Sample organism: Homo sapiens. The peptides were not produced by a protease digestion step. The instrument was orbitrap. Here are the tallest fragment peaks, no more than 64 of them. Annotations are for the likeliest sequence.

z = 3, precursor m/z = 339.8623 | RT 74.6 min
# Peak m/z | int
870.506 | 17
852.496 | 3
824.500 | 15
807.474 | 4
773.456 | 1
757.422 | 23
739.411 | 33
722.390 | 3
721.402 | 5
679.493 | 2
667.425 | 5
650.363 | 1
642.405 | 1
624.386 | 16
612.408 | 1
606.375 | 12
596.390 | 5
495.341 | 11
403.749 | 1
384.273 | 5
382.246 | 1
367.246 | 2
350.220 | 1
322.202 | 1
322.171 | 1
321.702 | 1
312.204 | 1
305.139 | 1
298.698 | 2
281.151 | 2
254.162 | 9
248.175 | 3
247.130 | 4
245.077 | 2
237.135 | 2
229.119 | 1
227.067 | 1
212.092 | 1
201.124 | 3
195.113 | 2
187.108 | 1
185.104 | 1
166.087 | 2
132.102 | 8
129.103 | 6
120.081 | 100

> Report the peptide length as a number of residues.
It contains 8 residues.

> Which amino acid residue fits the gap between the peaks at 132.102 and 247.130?
A difference of 115.028 is observed; it matches aspartate (D), residue mass 115.027.

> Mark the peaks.
120.081 immonium F, 132.102 y_1, 227.067 int ED-H2O, 229.119 y_2-H2O, 245.077 int ED, 247.130 y_2, 254.162 int PR, 367.246 int PRL, 495.341 int PRLK, 624.386 int PRLKE, 642.405 b_5, 739.411 int PRLKED, 773.456 y_6, 852.496 y_7-H2O, 870.506 y_7

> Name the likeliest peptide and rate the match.
FPRLKEDL, firm